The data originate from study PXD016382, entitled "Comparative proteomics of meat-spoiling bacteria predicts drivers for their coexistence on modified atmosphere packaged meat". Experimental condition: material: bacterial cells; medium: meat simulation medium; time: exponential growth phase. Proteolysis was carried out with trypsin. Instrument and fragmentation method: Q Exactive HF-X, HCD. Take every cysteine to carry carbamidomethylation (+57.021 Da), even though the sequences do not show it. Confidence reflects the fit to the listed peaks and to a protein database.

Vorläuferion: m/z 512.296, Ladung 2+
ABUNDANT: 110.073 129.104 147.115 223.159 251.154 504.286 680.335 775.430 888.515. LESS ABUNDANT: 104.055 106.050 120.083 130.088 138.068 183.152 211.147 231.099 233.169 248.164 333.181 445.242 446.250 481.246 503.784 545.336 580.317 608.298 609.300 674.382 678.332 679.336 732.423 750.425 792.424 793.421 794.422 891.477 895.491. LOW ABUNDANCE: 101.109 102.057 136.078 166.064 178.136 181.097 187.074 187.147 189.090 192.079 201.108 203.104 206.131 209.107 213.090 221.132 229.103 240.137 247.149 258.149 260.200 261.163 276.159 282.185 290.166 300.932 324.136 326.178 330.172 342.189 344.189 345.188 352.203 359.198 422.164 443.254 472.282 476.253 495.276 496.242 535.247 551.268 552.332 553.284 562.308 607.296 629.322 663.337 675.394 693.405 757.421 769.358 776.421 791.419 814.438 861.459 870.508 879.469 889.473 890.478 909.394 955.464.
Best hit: KYEELLTK [fairly high]
Molecular formula: C47H78N10O15 | Monoisotopic mass: 1022.5648 Da | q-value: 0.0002 | Measured neutral mass: 1022.577 Da
Interpreted peaks: 101.11 (a1), 102.06 (Imm-E), 129.10 (y1-H2O), 130.09 (y1-NH3), 136.08 (Imm-Y), 147.12 (y1), 248.16 (y2), 503.78 (precursor-NH3(2+)), 663.34 (b5), 732.42 (y6), 895.49 (y7)
Likely interfering peptide: HLTEVLGEK (2+), giving 251.15 (b2), 276.16 (y2), 333.18 (y3), 352.20 (b3), 481.25 (b4), 545.34 (y5), 580.32 (b5), 674.38 (y6), 693.41 (b6), 750.43 (b7), 775.43 (y7), 879.47 (b8), 888.52 (y8)